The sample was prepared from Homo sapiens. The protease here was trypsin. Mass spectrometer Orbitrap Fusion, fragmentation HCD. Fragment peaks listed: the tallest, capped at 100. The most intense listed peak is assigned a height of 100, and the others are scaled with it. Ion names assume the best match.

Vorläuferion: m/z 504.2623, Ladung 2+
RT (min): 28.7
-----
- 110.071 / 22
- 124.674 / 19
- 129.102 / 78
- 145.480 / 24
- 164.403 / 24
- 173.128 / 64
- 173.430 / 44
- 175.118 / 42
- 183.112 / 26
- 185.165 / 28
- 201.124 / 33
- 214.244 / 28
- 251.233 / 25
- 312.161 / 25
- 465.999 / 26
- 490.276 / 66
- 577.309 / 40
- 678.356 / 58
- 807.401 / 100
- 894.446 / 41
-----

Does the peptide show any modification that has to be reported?
No.

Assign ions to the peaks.
- y1, 175.118
- y4, 490.276
- y5, 577.309
- y6, 678.356
- y7, 807.401
- b2, 201.124
- b2-H2O, 183.112
- a2, 173.128

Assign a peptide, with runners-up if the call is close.
#1 LSETSPAFR [confident]

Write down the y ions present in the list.
y1, y4, y5, y6 and y7.